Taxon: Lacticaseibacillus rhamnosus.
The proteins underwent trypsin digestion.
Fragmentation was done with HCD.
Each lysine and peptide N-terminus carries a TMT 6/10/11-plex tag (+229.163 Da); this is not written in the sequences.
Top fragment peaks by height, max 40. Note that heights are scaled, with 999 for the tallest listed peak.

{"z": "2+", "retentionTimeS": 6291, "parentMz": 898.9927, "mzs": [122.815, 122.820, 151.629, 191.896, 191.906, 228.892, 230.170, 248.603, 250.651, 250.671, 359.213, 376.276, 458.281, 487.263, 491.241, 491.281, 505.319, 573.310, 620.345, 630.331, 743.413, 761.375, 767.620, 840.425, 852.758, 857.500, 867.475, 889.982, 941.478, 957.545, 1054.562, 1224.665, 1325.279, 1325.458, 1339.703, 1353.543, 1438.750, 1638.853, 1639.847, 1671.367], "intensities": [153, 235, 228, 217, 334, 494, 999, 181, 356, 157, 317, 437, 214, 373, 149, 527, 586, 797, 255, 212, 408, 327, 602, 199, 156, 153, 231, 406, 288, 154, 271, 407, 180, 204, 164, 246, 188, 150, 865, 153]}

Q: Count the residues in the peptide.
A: 12 residues long.

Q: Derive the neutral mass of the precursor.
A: Multiplying (m/z − 1.00728) by 2 gives a neutral mass of 1795.971 Da.

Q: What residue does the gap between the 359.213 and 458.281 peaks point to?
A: The spacing of 99.068 matches valine (V), whose residue mass is 99.068.

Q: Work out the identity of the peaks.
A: 230.170 is whole tag; 359.213 is b(1); 376.276 is y(1); 458.281 is b(2); 505.319 is y(2); 573.310 is b(3); 620.345 is y(3); 630.331 is b(4); 743.413 is b(5); 840.425 is y(5); 889.982 is precursor-H2O²⁺; 941.478 is y(6); 957.545 is b(7); 1054.562 is y(7); 1224.665 is y(9); 1339.703 is y(10)

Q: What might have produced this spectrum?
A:
#1 EVN(+0.98)GIITGYDEK 99%